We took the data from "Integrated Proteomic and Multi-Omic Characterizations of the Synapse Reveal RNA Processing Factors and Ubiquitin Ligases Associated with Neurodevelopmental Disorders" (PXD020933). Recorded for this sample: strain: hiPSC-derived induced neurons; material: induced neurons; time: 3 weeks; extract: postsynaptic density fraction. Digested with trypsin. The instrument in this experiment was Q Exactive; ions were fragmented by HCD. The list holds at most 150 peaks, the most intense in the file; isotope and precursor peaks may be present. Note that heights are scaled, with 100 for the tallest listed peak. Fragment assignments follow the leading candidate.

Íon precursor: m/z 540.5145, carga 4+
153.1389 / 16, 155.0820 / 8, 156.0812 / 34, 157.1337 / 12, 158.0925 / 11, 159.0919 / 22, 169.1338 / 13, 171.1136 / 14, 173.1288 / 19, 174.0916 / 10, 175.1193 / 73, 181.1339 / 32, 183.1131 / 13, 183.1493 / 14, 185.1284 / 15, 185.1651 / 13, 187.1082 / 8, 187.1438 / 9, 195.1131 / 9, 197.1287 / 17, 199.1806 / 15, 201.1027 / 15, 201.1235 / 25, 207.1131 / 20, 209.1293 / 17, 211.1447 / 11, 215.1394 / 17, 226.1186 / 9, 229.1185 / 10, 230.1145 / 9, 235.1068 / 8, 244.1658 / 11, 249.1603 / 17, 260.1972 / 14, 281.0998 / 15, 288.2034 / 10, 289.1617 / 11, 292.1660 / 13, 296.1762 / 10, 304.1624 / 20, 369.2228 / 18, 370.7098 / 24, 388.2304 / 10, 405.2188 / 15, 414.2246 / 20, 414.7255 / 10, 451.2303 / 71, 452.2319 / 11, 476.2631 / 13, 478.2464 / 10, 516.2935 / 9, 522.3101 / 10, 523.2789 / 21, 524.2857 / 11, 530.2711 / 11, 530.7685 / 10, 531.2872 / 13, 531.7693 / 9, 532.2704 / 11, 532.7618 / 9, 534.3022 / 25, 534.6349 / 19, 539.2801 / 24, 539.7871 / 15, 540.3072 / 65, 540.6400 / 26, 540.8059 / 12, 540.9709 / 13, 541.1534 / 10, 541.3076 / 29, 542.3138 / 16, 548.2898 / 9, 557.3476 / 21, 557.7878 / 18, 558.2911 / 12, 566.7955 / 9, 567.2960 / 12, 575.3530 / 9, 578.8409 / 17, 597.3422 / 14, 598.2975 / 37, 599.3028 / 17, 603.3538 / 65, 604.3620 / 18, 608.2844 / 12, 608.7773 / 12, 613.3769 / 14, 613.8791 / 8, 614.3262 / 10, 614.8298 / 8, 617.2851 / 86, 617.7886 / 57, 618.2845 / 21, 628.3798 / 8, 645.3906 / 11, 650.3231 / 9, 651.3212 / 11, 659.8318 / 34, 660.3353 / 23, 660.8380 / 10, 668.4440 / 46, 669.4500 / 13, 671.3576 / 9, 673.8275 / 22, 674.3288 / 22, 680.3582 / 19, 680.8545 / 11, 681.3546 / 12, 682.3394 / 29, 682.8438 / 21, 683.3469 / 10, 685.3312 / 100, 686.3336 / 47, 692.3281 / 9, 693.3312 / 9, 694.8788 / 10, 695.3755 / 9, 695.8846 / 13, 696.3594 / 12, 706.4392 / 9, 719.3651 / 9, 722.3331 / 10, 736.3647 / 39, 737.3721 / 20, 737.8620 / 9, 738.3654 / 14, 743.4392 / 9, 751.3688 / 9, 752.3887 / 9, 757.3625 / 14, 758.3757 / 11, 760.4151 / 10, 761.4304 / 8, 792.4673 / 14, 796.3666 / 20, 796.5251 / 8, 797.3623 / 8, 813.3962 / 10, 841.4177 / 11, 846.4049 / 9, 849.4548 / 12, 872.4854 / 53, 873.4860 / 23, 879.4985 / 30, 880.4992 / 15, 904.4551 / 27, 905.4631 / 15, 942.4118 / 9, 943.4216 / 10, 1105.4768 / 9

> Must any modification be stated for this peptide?
Modifications to report: none.

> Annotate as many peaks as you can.
  175.1193 y1 +R
  304.1624 y2 +E
  451.2303 y3 +F
  226.1186 y3^2
  598.2975 y4 +F
  685.3312 y5 +S
  813.3962 y6 +Q
  719.3651 y12^2
  292.1660 b2 +KY
  478.2464 b3 +W
  617.2851 b10^2
  673.8275 b11^2 +L
  737.8620 b12^2 +Q
  158.0925 y1-NH3
  796.3666 y6-NH3
  682.3394 y11-NH3^2
  608.2844 b10-H2O^2
  608.7773 b10-NH3^2
  846.4049 b14-NH3^2
  159.0919 immonium W
  452.2319 y3 M+1
  599.3028 y4 M+1
  617.7886 b10^2 M+1
  618.2845 b10^2 M+2
  674.3288 b11^2 M+1
  682.8438 y11-NH3^2 M+1
  683.3469 y11-NH3^2 M+2
  686.3336 y5 M+1
  738.3654 b12^2 M+1

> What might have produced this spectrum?
- KYWEDGSRPNLQSFFER 99%